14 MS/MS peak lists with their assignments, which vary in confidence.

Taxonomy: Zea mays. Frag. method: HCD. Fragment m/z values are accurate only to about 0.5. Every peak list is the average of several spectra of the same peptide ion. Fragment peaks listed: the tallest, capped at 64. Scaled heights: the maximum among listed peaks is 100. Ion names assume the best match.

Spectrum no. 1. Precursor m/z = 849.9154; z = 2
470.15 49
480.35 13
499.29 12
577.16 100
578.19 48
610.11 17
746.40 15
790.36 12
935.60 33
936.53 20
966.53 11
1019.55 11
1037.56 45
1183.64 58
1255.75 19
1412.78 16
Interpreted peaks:
499.29	b7-NH3
746.40	b9-H2O
935.60	y8
936.53	y8 isotope
1019.55	y9-NH3
1183.64	y10
1412.78	y13
Likeliest peptide: AGASGTAFTFFTHANAK (low)

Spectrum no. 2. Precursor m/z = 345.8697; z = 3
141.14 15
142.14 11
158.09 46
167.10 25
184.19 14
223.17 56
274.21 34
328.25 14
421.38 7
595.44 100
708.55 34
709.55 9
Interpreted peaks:
158.09	y1-NH3
274.21	y2
328.25	b3
595.44	y5
708.55	y6
709.55	y6 isotope
Likeliest peptide: ETPLHLAVR (high)
Matched intensity: 65% | Bonds covered: 3 of 8 | Residues whose order the peaks leave open: E1-P3, H5-A7, V8-R9

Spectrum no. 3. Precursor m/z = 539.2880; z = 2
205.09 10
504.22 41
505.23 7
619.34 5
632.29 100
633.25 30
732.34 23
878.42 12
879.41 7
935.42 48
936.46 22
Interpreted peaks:
504.22	y4
505.23	y4 isotope
632.29	y5
633.25	y5 isotope
878.42	y7
879.41	y7 isotope
935.42	y8
936.46	y8 isotope
Likeliest peptide: AAGFVQLSER (high)
Matched intensity: 87% | Bonds covered: 4 of 9 | Residues whose order the peaks leave open: F4-V5, L7-R10

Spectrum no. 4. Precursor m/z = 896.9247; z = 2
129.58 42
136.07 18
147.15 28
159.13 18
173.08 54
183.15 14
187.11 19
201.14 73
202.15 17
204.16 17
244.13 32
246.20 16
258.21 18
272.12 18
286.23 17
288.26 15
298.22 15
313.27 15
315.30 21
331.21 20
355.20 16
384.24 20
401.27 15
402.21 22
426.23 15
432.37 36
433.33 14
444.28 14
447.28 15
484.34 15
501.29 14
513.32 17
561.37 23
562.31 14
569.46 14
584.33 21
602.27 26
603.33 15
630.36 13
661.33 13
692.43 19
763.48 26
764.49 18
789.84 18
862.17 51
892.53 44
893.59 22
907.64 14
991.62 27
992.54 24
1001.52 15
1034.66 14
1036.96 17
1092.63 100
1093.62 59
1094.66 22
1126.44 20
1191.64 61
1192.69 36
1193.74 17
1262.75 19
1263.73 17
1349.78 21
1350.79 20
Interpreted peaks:
147.15	y1
159.13	Imm-W
173.08	a2
183.15	b2-H2O
201.14	b2
244.13	a3
246.20	y2
272.12	b3
426.23	b5-H2O
432.37	y3
433.33	y3 isotope
444.28	b5
513.32	b6-H2O
561.37	y4
584.33	b7-H2O
602.27	b7
692.43	y5
763.48	y6
892.53	y7
893.59	y7 isotope
991.62	y8
1092.63	y9
1093.62	y9 isotope
1191.64	y10
1192.69	y10 isotope
1262.75	y11
1263.73	y11 isotope
1349.78	y12
1350.79	y12 isotope
Likeliest peptide: AEAGDSAVTVEAMEWVK (very high)
Matched intensity: 58% | Bonds covered: 14 of 16 | Residues whose order the peaks leave open: A1-E2, G4-D5

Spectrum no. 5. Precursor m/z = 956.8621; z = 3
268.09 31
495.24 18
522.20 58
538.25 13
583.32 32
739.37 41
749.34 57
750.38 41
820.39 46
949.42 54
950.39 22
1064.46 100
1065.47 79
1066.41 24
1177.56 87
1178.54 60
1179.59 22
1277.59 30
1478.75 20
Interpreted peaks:
268.09	b3-H2O
495.24	b5-NH3
522.20	y4
583.32	b6
739.37	b8 or b15++
749.34	y6
820.39	y7
949.42	y8
950.39	y8 isotope
1064.46	y9
1177.56	y10
1178.54	y10 isotope
1478.75	y13
Likeliest peptide: ALTLLAGVQPIAIESDVIDEAVQFVTR (high)
Matched intensity: 75% | Bonds covered: 8 of 26 | Residues whose order the peaks leave open: A1-A6, G7-E14, S15-V17, V22-Q23, F24-R27

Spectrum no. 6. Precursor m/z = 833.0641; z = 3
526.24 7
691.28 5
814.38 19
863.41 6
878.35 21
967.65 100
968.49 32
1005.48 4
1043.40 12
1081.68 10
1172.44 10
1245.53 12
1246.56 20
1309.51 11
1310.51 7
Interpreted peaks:
691.28	y6
967.65	y17++
1043.40	y9
1081.68	y19++
1172.44	y10
1309.51	y11
1310.51	y11 isotope
Likeliest peptide: ATYDLPIVTDVHESHQC(+57.02)EAVGR (high)
Matched intensity: 56% | Bonds covered: 6 of 21 | Residues whose order the peaks leave open: A1-Y3, D4-L5, P6-V11, S14-Q16, C17-R22

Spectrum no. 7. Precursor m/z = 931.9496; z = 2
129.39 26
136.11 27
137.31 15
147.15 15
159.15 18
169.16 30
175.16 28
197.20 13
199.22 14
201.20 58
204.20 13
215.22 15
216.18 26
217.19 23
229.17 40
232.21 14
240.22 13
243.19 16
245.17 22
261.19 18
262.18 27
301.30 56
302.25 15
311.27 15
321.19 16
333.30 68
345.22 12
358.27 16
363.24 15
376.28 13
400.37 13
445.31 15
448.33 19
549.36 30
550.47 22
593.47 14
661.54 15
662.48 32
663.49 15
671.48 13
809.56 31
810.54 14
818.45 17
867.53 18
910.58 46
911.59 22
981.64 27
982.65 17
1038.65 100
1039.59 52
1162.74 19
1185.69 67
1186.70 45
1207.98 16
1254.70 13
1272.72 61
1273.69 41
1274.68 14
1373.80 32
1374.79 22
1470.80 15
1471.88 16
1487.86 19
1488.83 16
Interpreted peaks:
175.16	y1
201.20	a2
215.22	y2-NH3
229.17	b2
232.21	y2
333.30	y3
358.27	b3-H2O
376.28	b3
448.33	y4
549.36	y5
593.47	y11++
662.48	y6
663.49	y6 isotope
809.56	y7
810.54	y7 isotope
910.58	y8
911.59	y8 isotope
981.64	y9
982.65	y9 isotope
1038.65	y10
1039.59	y10 isotope
1185.69	y11
1186.70	y11 isotope
1254.70	y12-H2O
1272.72	y12
1273.69	y12 isotope
1373.80	y13
1374.79	y13 isotope
1470.80	y14-NH3
1471.88	y14-NH3 isotope
1487.86	y14
1488.83	y14 isotope
Likeliest peptide: DLFNTSFGATFLTDTGR (very high)
Matched intensity: 63% | Bonds covered: 15 of 16 | Residues whose order the peaks leave open: D1-L2

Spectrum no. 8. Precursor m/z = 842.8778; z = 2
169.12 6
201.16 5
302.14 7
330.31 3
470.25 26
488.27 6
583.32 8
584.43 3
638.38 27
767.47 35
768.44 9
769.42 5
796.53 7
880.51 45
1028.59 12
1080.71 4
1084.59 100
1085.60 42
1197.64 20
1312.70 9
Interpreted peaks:
169.12	b2-H2O
470.25	b5-H2O
488.27	b5
583.32	b6-H2O
584.43	b6-H2O isotope
638.38	y6
767.47	y7
768.44	y7 isotope
880.51	y8
1084.59	y10
1085.60	y10 isotope
1197.64	y11
1312.70	y12
Likeliest peptide: EGADDLGFLEMSSGTR (high)
Matched intensity: 89% | Bonds covered: 6 of 15 | Residues whose order the peaks leave open: E1-D4, G7-F8, M11-R16

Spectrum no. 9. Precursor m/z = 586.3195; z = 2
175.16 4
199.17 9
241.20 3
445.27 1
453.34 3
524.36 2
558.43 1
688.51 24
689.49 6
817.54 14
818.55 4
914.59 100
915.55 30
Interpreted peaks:
175.16	y1
241.20	b2-NH3
445.27	y4-NH3
558.43	y5-NH3
688.51	y6
689.49	y6 isotope
817.54	y7
818.55	y7 isotope
914.59	y8
915.55	y8 isotope
Likeliest peptide: EKPELLAESR (high)
Matched intensity: 93% | Bonds covered: 4 of 9 | Residues whose order the peaks leave open: E1-K2, L5-S9

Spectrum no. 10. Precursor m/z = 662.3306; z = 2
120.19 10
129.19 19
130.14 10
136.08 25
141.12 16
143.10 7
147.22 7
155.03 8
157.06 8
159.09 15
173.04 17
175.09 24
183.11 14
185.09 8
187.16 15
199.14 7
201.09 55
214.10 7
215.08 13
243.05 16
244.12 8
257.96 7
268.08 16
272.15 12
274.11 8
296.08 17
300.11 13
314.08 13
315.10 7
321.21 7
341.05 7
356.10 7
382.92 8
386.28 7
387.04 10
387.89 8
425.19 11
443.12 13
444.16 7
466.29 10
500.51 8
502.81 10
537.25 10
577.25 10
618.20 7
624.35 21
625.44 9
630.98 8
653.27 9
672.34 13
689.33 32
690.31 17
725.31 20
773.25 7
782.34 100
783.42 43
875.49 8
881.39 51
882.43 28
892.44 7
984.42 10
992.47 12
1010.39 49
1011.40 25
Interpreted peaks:
136.08	Imm-Y
157.06	y1-H2O
173.04	a2
175.09	y1
183.11	b2-H2O
201.09	b2
296.08	b3-H2O
314.08	b3
321.21	y2-NH3
425.19	b4-H2O
443.12	b4
466.29	y4
537.25	y5
624.35	y6
625.44	y6 isotope
653.27	p-H2O++
672.34	a7
725.31	y7
782.34	y8
783.42	y8 isotope
881.39	y9
882.43	y9 isotope
992.47	y10-H2O
1010.39	y10
1011.40	y10 isotope
Likeliest peptide: EAIEVGTSAGAYR (very high)
Matched intensity: 60% | Bonds covered: 9 of 12 | Residues whose order the peaks leave open: E1-A2, G10-Y12

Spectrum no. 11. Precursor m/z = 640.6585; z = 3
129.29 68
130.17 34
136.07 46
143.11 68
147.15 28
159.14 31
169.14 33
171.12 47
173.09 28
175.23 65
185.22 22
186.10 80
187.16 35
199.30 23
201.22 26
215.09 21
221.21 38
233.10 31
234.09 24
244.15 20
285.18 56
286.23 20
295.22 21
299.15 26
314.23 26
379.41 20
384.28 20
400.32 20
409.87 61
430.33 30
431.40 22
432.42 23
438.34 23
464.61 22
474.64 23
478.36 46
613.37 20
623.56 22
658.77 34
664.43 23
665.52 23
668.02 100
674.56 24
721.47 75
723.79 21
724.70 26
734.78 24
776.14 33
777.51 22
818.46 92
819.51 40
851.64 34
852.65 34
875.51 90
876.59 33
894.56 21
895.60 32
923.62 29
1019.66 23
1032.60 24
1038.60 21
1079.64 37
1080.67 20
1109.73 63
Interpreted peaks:
169.14	b2-NH3
175.23	y1
186.10	b2
285.18	b3
384.28	b4
409.87	y8++
438.34	y9++
478.36	y4
664.43	y6
665.52	b7-H2O
668.02	y14++
721.47	y7
818.46	y8
819.51	y8 isotope
875.51	y9
876.59	y9 isotope
1079.64	y11
1080.67	y11 isotope
Likeliest peptide: ANVVTTPGTGFGPGGEGFVR (very high)
Matched intensity: 40% | Bonds covered: 11 of 19 | Residues whose order the peaks leave open: A1-N2, P7-T9, G10-F11, G15-E16, G17-V19

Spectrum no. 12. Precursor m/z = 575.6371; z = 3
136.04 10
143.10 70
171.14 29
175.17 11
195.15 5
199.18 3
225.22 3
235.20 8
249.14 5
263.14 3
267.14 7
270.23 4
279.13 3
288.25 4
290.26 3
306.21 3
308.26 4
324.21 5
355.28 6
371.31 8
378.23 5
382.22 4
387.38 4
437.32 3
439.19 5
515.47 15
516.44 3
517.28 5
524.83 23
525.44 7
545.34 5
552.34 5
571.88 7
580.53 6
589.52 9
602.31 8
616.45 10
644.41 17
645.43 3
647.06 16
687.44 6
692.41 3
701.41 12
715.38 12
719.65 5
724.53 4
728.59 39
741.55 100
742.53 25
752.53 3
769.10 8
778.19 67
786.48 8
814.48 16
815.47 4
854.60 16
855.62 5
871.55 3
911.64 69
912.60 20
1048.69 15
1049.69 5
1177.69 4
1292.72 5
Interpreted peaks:
136.04	Imm-Y
143.10	a2
171.14	b2
175.17	y1
270.23	b3
288.25	y2
371.31	y6++
387.38	y3
515.47	y4
516.44	y4 isotope
524.83	y9++
589.52	y10++
644.41	y5
645.43	y5 isotope
647.06	y11++
724.53	y6-NH3
728.59	y12++
741.55	y6
742.53	y6 isotope
778.19	y13++
814.48	b7
815.47	b7 isotope
854.60	y7
855.62	y7 isotope
871.55	b8
911.64	y8
912.60	y8 isotope
1048.69	y9
1049.69	y9 isotope
1177.69	y10
1292.72	y11
Likeliest peptide: AVVYDEHGLPEQVLR (very high)
Matched intensity: 77% | Bonds covered: 13 of 14 | Residues whose order the peaks leave open: A1-V2

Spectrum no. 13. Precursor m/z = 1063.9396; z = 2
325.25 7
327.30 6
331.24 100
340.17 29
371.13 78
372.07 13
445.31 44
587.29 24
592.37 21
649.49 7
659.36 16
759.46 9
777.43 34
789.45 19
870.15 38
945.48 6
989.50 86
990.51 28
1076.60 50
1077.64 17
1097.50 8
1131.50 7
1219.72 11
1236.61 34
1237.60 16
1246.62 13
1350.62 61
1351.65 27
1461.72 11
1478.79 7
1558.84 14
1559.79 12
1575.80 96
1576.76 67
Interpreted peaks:
331.24	y3
371.13	b4-H2O
372.07	b4-H2O isotope
445.31	y4
592.37	y5
649.49	b6
759.46	y7-H2O or b7-H2O
777.43	y7
870.15	y15++
989.50	y9
990.51	y9 isotope
1076.60	y10
1077.64	y10 isotope
1236.61	y11
1237.60	y11 isotope
1350.62	y12
1351.65	y12 isotope
1461.72	y13-NH3
1478.79	y13
1575.80	y14
1576.76	y14 isotope
Likeliest peptide: DDGTYPQNC(+57.02)SPDNAFNPSK (very high)
Matched intensity: 83% | Bonds covered: 11 of 18 | Residues whose order the peaks leave open: D1-T4, P11-D12, N13-A14, P17-K19

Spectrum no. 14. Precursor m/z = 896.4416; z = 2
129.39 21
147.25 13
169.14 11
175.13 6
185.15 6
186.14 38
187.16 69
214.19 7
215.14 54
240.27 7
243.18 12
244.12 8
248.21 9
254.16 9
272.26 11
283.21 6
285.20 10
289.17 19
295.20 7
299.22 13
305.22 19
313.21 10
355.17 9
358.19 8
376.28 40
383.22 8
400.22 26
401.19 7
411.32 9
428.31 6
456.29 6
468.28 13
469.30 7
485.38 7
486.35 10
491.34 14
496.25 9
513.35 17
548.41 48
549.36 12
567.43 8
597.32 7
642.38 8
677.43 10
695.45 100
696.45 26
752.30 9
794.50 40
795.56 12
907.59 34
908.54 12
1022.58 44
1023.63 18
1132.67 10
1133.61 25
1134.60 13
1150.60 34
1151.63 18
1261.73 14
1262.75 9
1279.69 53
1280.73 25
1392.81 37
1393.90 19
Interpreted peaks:
147.25	y1
187.16	a2
215.14	b2
248.21	y2
254.16	b3-H2O
272.26	b3
305.22	y3
358.19	y4-H2O
376.28	y4
383.22	b4-NH3
400.22	b4
401.19	b4 isotope
485.38	a5
491.34	y5
496.25	b5-NH3
513.35	b5
548.41	y6
549.36	y6 isotope
642.38	b6
677.43	y7-H2O
695.45	y7
696.45	y7 isotope
794.50	y8
795.56	y8 isotope
907.59	y9
908.54	y9 isotope
1022.58	y10
1023.63	y10 isotope
1132.67	y11-H2O
1133.61	y11-NH3
1134.60	y11-NH3 isotope
1150.60	y11
1151.63	y11 isotope
1261.73	y12-H2O
1262.75	y12-H2O isotope
1279.69	y12
1280.73	y12 isotope
1392.81	y13
1393.90	y13 isotope
Likeliest peptide: DVGQLEQDLVFGDAGTK (very high)
Matched intensity: 78% | Bonds covered: 15 of 16 | Residues whose order the peaks leave open: D1-V2